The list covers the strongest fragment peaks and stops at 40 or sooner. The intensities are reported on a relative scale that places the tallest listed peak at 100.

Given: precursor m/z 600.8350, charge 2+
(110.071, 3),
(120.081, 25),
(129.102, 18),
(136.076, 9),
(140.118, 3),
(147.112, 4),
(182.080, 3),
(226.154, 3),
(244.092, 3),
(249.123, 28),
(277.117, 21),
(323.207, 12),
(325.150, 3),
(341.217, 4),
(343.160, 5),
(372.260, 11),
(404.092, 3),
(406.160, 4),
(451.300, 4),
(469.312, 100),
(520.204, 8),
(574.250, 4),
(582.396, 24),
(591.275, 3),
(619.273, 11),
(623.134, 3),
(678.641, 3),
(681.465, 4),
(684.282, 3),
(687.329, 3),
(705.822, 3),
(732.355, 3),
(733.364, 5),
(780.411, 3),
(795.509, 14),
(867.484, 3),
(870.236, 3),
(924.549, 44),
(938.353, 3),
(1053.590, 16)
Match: FEENVLPPKK [99%]
Mods: none
Calculated monoisotopic mass: 1199.6550 Da
Precursor error: +0.4 ppm
Bond coverage: 8 of 9
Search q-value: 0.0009
Ion assignments: 147.11 (y1), 372.26 (y3), 469.31 (y4), 582.40 (y5), 681.47 (y6), 795.51 (y7), 924.55 (y8), 1053.59 (y9), 277.12 (b2), 406.16 (b3), 520.20 (b4), 619.27 (b5), 732.36 (b6), 129.10 (y1-H2O), 451.30 (y4-H2O), 249.12 (a2), 591.28 (a5), 226.15 (int(PK)), 244.09 (int(EN)), 323.21 (int(PPK)), 325.15 (int(ENV-H2O)), 343.16 (int(ENV)), 120.08 (immonium F)

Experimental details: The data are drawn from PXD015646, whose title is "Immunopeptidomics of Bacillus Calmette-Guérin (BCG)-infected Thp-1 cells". The sample: organism: Homo sapiens infected with Mycobacterium bovis BCG; strain: THP-1; material: macrophage-like cells (PMA-differentiated); treatment: infection with BCG-GFP; extract: HLA class I-bound peptides (W6/32 immunoprecipitation); fraction: pooled odd HPLC fractions. The peptides under study were measured in the absence of a protease digestion step. Acquired on Orbitrap Fusion Lumos.